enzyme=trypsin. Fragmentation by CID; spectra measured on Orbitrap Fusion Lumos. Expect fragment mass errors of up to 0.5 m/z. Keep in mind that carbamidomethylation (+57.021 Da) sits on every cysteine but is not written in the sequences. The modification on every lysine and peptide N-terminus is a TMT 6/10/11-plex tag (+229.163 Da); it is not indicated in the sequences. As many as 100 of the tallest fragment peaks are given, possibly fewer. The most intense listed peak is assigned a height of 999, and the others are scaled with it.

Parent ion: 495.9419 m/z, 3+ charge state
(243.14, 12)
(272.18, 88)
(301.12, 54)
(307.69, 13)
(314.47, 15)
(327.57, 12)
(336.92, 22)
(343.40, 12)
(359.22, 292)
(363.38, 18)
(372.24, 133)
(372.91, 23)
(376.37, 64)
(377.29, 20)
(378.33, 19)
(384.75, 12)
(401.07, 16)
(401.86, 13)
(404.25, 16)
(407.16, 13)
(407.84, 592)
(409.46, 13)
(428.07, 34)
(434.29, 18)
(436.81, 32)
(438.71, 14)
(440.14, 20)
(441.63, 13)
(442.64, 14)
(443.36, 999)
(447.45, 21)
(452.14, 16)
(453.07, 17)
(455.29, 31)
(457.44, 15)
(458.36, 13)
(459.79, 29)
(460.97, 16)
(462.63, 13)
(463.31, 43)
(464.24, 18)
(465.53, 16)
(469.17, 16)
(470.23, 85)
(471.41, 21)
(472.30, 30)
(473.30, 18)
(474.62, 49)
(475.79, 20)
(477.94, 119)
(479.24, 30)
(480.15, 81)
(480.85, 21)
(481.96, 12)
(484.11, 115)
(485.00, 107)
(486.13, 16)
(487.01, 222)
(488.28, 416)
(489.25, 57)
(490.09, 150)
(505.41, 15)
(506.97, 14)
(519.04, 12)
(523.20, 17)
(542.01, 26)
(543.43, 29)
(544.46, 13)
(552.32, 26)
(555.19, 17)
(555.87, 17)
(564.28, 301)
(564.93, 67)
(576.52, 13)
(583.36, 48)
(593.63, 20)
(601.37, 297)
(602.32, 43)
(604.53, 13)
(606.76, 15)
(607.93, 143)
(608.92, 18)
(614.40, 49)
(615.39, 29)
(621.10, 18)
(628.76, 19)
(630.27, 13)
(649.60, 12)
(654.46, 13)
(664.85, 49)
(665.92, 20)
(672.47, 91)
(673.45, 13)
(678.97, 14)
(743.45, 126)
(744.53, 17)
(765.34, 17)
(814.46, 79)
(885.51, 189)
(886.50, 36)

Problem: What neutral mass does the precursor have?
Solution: The m/z less the proton mass (1.00728), all multiplied by 3, is 1484.804 Da.

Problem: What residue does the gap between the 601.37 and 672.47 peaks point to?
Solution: Observed 71.10, residue mass 71.04, matched to alanine (A).

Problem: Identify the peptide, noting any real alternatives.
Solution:
* EALAEAALESPR | confident, 99%

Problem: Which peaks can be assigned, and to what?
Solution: 272.18 (y2); 488.28 (y4); 601.37 (y5); 672.47 (y6); 336.92 (y6²⁺); 372.24 (y7²⁺); 436.81 (y8²⁺); 472.30 (y9²⁺); 543.43 (b3); 614.40 (b4); 814.46 (b6); 407.84 (b6²⁺); 885.51 (b7); 443.36 (b7²⁺); 607.93 (b10²⁺); 470.23 (y4-H2O); 583.36 (y5-H2O); 359.22 (y3 or b1); 564.28 (y11²⁺ or b9²⁺); 743.45 (y7 or b5); 490.09 (precursor-H2O³⁺); 471.41 (y4-H2O isotope); 489.25 (y4 isotope); 544.46 (b3 isotope); 602.32 (y5 isotope); 673.45 (y6 isotope); 886.50 (b7 isotope)

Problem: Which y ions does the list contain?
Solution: y2, y4, y5, y6, y7, y8 and y9.

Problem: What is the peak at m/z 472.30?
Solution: m/z 472.30 represents y9²⁺, namely the last 9 residues (AEAALESPR), charge 2+.

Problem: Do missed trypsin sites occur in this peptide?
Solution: Missed cleavages: none.

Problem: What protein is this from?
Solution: Na(+)/H(+) exchange regulatory cofactor NHE-RF1 (NHERF1, O14745), residues 271 to 282.